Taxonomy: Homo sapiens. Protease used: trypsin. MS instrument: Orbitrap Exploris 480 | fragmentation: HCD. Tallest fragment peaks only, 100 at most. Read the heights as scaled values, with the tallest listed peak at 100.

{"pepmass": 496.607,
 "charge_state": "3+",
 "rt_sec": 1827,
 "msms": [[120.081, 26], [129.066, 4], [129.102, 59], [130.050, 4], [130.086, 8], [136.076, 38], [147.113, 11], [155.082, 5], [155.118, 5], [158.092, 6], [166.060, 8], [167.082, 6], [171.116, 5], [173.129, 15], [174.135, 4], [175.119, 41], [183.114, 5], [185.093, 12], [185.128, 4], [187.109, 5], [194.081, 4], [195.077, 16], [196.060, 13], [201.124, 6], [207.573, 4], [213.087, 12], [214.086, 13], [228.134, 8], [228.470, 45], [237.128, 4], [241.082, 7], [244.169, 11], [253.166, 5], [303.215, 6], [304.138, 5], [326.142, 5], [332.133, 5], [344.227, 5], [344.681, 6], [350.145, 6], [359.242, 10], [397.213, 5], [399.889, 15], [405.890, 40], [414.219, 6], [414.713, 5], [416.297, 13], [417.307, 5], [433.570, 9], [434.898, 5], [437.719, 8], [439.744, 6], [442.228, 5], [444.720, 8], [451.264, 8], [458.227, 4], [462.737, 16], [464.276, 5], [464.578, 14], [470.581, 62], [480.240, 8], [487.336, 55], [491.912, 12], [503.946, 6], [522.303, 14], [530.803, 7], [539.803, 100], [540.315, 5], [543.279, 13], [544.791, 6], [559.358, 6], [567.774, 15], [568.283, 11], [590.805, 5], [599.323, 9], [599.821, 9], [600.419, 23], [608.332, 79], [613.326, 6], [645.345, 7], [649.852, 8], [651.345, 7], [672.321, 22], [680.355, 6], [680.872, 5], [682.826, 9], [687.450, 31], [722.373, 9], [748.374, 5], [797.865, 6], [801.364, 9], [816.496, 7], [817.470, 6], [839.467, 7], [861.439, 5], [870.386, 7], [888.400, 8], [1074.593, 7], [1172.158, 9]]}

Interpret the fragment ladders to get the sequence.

Precursor: m/z 496.607; charge: 3+; neutral mass: 1486.799 Da.

The y series is read from the C-terminus and starts from water plus a proton (19.018):
y1 147.113: +128.095 = K
y2 303.215: +156.102 = R
y3 416.297: +113.082 = L/I
y4 487.336: +71.039 = A
y5 600.419: +113.083 = L/I
y6 687.450: +87.031 = S
y7 816.496: +129.046 = E
y9 1074.593: +258.097 = tentatively E + E
MH+ - last y ion: 413.21 = a gap, not read here

b series, read from the N-terminus, beginning at a proton (1.007):
b 543.279: +542.272 = a gap, not read here
b 672.321: +129.042 = E
b 801.364: +129.043 = E
b 888.400: +87.036 = S

b 543.279 plus y 1074.593 differs from the neutral mass plus two protons by 129.06 = E

These steps get as far as [gap 413.21]EEESLALRK, leaving the gaps open. Mass does not tell L from I, so L stands for either.

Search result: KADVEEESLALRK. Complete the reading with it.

The gap of 413.21 is KADV, calculated 413.227.
Peptide mass: 1486.799 Da (calculated).

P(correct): 99%
Assignments: {"y1-H2O": 129.102, "y1-NH3": 130.086, "y1": 147.113, "b2-NH3": 183.114, "y4^2": 244.169, "y2": 303.215, "y6^2": 344.227, "b4-NH3": 397.213, "y3": 416.297, "y4": 487.336, "b5": 543.279, "y5": 600.419, "b6": 672.321, "y12^2": 680.355, "y6": 687.450, "b7": 801.364, "y7": 816.496, "b8-H2O": 870.386, "b8": 888.400, "y9": 1074.593}